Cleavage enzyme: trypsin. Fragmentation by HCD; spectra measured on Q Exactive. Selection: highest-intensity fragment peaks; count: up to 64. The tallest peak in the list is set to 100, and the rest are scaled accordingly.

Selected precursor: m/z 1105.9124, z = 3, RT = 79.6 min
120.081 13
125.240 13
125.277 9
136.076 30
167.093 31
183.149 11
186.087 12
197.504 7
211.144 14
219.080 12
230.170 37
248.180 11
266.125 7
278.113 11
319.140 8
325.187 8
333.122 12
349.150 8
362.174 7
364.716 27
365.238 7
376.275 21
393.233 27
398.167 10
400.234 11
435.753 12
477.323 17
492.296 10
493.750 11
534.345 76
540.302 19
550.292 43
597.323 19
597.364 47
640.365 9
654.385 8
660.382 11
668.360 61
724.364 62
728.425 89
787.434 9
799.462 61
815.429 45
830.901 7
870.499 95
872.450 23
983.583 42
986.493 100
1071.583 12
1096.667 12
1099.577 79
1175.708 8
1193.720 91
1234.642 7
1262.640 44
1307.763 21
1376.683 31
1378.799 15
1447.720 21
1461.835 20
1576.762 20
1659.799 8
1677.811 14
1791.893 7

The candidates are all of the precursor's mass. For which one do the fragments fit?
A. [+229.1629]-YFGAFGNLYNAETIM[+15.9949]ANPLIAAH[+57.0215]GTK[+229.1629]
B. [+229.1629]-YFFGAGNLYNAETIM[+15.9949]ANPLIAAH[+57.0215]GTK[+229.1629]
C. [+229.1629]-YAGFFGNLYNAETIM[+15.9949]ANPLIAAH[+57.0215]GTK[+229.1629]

Result: A, [+229.1629]-YFGAFGNLYNAETIM[+15.9949]ANPLIAAH[+57.0215]GTK[+229.1629].

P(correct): 90%
Identified fragments:
* 986.49 = b7
* 870.50 = y6
* 1193.72 = y9
* 728.43 = y4
* 1099.58 = b8
* 534.35 = y3
* 799.46 = y5
* 668.36 = b4
* 597.36 = y9++
* 815.43 = b5
* 1262.64 = b9
* 983.58 = y7
* 230.17 = intact tag
* 1376.68 = b10
* 136.08 = immonium Y
* 393.23 = b1
* 364.72 = y4++
* 872.45 = b6
* 1307.76 = y10
* 376.28 = y1
* 1447.72 = b11
* 1576.76 = b12
* 1461.84 = y12-CH4SO
* 540.30 = b2
* 597.32 = b3
* 477.32 = y2
* 1378.80 = y11
* 1677.81 = b13
* 211.14 = internal-PL
* 120.08 = immonium F
* 186.09 = internal-NA
* 435.75 = y6++
* 1096.67 = y8
* 1071.58 = a8
* 333.12 = internal-M[+15.9949]AN
* 219.08 = internal-M[+15.9949]A
* 660.38 = internal-PLIAAH[+57.0215]
* 183.15 = internal-PL-CO
* 278.11 = internal-YN
* 400.23 = y5++
* 492.30 = y7++
* 787.43 = a5
* 640.37 = a4
* 1659.80 = b13-H2O
* 325.19 = internal-NPL
* 654.39 = y10++
* 1175.71 = y9-H2O
* 319.14 = internal-FGN
* 349.15 = internal-YNA
* 365.24 = a1
* 1234.64 = a9
* 266.13 = internal-AH[+57.0215]
* 362.17 = internal-TIM[+15.9949]